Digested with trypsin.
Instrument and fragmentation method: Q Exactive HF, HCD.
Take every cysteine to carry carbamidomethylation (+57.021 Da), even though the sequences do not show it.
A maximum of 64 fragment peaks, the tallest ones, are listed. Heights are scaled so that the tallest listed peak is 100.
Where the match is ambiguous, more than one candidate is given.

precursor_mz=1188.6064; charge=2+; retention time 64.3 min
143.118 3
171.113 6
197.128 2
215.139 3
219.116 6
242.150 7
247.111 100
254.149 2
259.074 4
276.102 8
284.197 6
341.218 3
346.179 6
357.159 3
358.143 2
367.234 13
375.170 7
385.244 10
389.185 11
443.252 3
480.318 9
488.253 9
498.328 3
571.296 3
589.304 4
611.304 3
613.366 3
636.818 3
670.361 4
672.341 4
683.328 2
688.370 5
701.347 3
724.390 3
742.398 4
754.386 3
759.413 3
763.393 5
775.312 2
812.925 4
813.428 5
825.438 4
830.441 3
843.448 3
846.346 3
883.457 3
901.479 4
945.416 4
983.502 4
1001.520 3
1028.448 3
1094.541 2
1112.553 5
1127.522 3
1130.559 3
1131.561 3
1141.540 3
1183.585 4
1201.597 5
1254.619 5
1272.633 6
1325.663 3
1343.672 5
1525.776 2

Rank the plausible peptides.
1. AVLTIDETGTEAAAVTVLQM[Oxidation]VPM [near certain, 99%]

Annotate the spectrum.
  143.118 a2
  171.113 b2
  197.128 internal VP
  215.139 internal LT
  242.150 internal LQ
  247.111 y2
  276.102 internal QM[Oxidation]
  284.197 b3
  341.218 internal VLQ
  346.179 y3
  367.234 b4-H2O
  375.170 internal QM[Oxidation]V
  385.244 b4
  389.185 internal LQM[Oxidation]
  443.252 internal LTID
  480.318 b5-H2O
  488.253 internal VLQM[Oxidation]
  498.328 b5
  670.361 y6-CH4SO
  724.390 b7-H2O
  742.398 b7
  825.438 b8-H2O
  843.448 b8
  983.502 b10-H2O
  1001.520 b10
  1112.553 b11-H2O
  1130.559 b11
  1131.561 b11 13C
  1183.585 b12-H2O
  1201.597 b12
  1254.619 b13-H2O
  1272.633 b13
  1325.663 b14-H2O
  1343.672 b14
  1525.776 b16-H2O

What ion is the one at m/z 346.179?
That's y3 at m/z 346.179, in other words the last 3 residues (VPM), charge 1+.